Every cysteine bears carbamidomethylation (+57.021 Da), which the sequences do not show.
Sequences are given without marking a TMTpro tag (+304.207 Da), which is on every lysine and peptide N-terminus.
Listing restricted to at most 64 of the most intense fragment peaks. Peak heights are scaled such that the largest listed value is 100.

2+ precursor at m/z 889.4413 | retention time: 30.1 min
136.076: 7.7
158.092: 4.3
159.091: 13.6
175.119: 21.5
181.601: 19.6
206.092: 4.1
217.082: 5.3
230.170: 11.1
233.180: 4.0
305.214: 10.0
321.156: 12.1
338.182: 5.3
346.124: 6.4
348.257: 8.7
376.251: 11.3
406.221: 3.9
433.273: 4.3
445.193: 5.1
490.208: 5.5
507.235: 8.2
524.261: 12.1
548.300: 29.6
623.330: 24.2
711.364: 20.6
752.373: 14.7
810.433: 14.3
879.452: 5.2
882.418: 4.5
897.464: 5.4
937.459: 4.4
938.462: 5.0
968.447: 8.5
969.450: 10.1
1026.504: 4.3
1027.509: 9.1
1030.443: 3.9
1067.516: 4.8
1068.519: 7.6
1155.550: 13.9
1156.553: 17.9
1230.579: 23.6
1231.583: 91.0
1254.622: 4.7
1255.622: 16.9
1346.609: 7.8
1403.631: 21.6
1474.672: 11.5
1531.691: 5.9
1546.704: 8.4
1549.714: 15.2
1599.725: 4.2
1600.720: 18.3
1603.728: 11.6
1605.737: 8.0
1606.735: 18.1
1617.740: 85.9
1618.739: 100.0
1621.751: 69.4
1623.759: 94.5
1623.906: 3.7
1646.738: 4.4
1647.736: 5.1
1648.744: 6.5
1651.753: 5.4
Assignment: AGDYVSEEVWYR
Conf.: 99%
Other contenders: n/a
Chemical formula: C75[13C]7H117N17[15N]2O25
Cleavages seen: 11 of 11
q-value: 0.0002
Neutral mass: 1776.868 Da
Specificity: one end was not made by the enzyme
Peak annotations: 136.076 -> immonium Y, 158.092 -> y1-NH3, 159.091 -> immonium W, 175.119 -> y1, 305.214 -> whole tag, 321.156 -> y2-NH3, 338.182 -> y2, 346.124 -> SEE internal, 348.257 -> a1, 376.251 -> b1, 433.273 -> b2, 445.193 -> VSEE internal, 507.235 -> y3-NH3, 524.261 -> y3, 548.300 -> b3, 623.330 -> y4, 711.364 -> b4, 752.373 -> y5, 810.433 -> b5, 879.452 -> b6-H2O, 897.464 -> b6, 968.447 -> y7, 969.450 -> y7 13C, 1026.504 -> b7, 1067.516 -> y8, 1155.550 -> b8, 1156.553 -> b8 13C, 1230.579 -> y9, 1254.622 -> b9

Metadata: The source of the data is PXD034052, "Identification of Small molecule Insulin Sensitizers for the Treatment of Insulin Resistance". Sample origin: Mus musculus. Conditions of this sample: multiplex: pooled TMTpro-16plex channels of mixed experimental conditions. Protease for the digest: trypsin. Fragmentation: HCD; instrument: Orbitrap Eclipse.